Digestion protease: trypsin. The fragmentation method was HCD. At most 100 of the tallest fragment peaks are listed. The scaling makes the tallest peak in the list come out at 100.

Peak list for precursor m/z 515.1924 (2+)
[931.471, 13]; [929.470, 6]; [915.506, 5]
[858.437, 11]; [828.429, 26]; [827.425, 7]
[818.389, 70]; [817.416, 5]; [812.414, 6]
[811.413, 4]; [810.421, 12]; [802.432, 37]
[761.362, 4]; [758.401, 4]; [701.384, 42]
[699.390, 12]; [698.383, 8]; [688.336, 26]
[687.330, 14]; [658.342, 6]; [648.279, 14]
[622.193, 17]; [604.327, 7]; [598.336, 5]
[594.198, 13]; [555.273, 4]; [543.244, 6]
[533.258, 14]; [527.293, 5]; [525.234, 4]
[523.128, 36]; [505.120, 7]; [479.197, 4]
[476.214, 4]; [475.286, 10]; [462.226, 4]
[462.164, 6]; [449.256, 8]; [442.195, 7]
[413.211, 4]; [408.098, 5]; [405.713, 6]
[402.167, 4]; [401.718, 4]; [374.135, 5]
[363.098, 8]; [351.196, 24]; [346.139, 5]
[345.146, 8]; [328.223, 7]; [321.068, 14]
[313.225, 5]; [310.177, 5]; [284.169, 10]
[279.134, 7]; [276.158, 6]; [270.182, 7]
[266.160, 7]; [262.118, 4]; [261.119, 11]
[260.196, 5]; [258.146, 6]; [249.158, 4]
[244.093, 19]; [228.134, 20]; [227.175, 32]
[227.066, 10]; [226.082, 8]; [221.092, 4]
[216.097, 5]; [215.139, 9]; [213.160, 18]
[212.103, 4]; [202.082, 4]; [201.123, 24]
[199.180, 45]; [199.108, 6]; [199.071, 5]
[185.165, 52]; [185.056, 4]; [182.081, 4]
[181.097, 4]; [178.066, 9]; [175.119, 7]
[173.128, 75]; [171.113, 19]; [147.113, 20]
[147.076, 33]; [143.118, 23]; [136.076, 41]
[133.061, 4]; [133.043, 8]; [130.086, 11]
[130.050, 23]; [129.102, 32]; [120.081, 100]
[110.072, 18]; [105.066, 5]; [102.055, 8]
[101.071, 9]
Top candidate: C[Carbamidomethyl]C[Carbamidomethyl]SDVFNQ
Reliability: 75%
Not ruled out: anything else, 25%
Measured neutral mass: 1028.370 Da
Peaks accounted for:
* 120.081 = F immonium
* 523.128 = b4
* 147.076 = y1
* 130.050 = y1-NH3
* 244.093 = y2-NH3
* 622.193 = b5
* 321.068 = b2
* 594.198 = a5
* 261.119 = y2
* 101.071 = Q immonium
* 133.043 = a1
* 505.120 = b4-H2O
* 408.098 = b3